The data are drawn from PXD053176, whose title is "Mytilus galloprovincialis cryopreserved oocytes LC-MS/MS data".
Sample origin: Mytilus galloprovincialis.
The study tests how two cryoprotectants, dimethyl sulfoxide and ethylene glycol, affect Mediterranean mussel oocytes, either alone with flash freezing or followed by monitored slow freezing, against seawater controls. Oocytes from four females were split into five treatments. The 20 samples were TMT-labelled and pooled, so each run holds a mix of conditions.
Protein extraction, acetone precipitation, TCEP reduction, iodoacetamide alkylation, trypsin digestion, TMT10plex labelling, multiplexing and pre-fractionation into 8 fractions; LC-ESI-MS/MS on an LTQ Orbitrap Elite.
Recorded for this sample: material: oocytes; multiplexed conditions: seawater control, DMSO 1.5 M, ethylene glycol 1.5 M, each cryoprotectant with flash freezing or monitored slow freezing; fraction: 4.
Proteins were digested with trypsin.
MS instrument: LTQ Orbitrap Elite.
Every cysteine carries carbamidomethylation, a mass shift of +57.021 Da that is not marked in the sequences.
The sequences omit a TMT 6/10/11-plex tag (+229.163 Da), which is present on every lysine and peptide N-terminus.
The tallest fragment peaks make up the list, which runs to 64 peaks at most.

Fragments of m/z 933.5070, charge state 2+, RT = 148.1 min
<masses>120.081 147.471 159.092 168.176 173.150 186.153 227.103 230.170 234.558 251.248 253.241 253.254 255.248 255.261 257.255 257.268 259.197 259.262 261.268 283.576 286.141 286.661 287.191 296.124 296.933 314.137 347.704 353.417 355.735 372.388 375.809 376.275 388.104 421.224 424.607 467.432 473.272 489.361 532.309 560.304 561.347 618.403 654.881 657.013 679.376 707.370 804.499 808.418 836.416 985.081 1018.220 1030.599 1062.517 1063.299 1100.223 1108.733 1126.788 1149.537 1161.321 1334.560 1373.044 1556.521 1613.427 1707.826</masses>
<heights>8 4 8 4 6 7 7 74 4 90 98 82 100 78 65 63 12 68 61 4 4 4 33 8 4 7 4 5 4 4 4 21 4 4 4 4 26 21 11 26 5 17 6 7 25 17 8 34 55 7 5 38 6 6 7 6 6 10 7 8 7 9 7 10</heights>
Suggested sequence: GWSFEPESVELK, probability 0.99
Calculated monoisotopic mass: 1864.9977 Da
Error: +1.0 ppm
Share of listed intensity explained: 34%
Backbone bonds with an ion: 10 of 11
Order taken from the database: P6-E7
Identified fragments:
y1 376.275
y2 489.361
y3 618.403
y5 804.499
y7 1030.599
b1 287.191
b2 473.272
b3 560.304
b4 707.370
b5 836.416
b7 1062.517
b8 1149.537
a1 259.197
a3 532.309
a4 679.376
a5 808.418
int(PES-H2O) 296.124
int(PES) 314.137
immonium F 120.081
immonium W 159.092
whole tag 230.170